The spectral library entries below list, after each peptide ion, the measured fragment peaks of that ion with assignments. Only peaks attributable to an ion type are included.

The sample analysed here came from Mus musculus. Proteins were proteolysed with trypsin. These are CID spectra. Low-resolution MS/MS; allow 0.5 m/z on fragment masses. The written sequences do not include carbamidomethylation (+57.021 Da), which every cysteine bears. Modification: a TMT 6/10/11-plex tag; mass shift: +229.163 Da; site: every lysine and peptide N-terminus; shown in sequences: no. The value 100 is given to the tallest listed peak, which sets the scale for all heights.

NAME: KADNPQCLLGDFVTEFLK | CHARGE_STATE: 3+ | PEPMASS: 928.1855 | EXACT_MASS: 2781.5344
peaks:
376.23 : 19.9 y1
387.16 : 19.3 b3++
489.25 : 17.3 y2
556.88 : 9.8 b6++ or y7++
636.46 : 44.8 y3
637.39 : 19.4 y3 M+1
693.82 : 34.0 b8++
750.10 : 90.8 b9++
765.31 : 17.1 y4
773.34 : 13.4 b3
778.88 : 16.6 b10++
836.15 : 100.0 y12++ or b11++
866.34 : 49.7 y5
867.38 : 22.0 y5 M+1
887.26 : 9.8 b4
909.45 : 43.7 b12++
959.27 : 88.4 b13++
965.38 : 21.8 y6
1000.66 : 9.8 b14-H2O++
1009.73 : 20.4 b14++
1074.33 : 52.1 b15++
1112.42 : 25.4 y7 or b6
1147.94 : 40.6 b16++
1204.59 : 42.5 b17++
1227.46 : 8.4 y8
1284.46 : 23.7 y9
Est. probability: 99%

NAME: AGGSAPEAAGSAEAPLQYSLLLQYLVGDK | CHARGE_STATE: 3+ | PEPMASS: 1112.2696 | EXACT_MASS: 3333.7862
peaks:
376.21 : 12.8 y1
491.22 : 14.8 y2
530.19 : 4.3 y3-H2O
548.22 : 51.5 y3
549.25 : 10.7 y3 M+1
573.17 : 8.5 b5
647.26 : 25.6 y4
648.26 : 5.4 y4 M+1
760.24 : 14.7 y5
761.31 : 5.4 y5 M+1
870.24 : 3.7 b8
923.32 : 19.0 y6
924.46 : 9.0 y6 M+1
929.67 : 23.0 b18++
990.23 : 7.2 y15++
1020.75 : 16.2 b20-H2O++ or b20-NH3++
1051.39 : 13.7 y7
1052.59 : 9.0 y7 M+1
1086.22 : 38.7 b21++
1142.96 : 27.2 b22++
1156.50 : 7.5 b12
1164.48 : 8.8 y8
1165.46 : 5.3 y8 M+1
1207.03 : 4.0 b23++
1277.50 : 4.2 y9
1285.42 : 12.8 b13
1286.43 : 10.0 b13 M+1
1288.57 : 100.0 b24++
1345.19 : 57.1 b25++
1356.42 : 27.6 b14
1357.41 : 22.7 b14 M+1
1423.21 : 26.5 b27++
Est. probability: 99%

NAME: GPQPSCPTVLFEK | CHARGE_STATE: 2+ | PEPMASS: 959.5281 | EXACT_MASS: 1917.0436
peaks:
376.35 : 32.4 y1
484.27 : 15.9 a3
505.38 : 30.2 y2
512.32 : 59.5 b3
652.29 : 37.4 y3
696.24 : 17.6 b5
703.90 : 12.4 y10++
765.38 : 45.9 y4
816.40 : 14.3 y12++
856.35 : 47.2 b6
864.58 : 11.6 y5
936.24 : 8.0 b7-NH3
950.29 : 25.7 precursor-H2O++
1054.50 : 9.9 b8
1062.53 : 58.1 y7
1063.64 : 11.2 y7 M+1
1153.59 : 32.1 b9
1222.80 : 31.1 y8
1266.66 : 32.0 b10
1406.73 : 100.0 y10
1407.71 : 30.4 y10 M+1
1413.76 : 16.7 b11
1542.76 : 45.2 b12
1543.64 : 14.6 b12 M+1
1631.79 : 15.6 y12
Est. probability: 99%

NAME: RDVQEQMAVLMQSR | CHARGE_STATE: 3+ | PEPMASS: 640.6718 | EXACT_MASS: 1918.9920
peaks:
251.06 : 13.6 b2++
364.69 : 7.6 b4++
429.11 : 35.0 b5++
493.34 : 59.0 b6++
521.10 : 27.3 y4
558.90 : 59.0 b7++
594.41 : 100.0 b8++
634.11 : 35.3 y5
643.46 : 11.1 b9++
700.46 : 51.4 b10++
733.17 : 31.6 y6
734.20 : 11.4 y6 M+1
765.86 : 18.3 b11++
804.20 : 34.2 y7
805.21 : 17.8 y7 M+1
830.04 : 15.7 b12++
873.46 : 8.8 b13++
935.14 : 15.7 y8
936.28 : 11.0 y8 M+1
1063.25 : 12.2 y9
1064.21 : 9.5 y9 M+1
Est. probability: 99%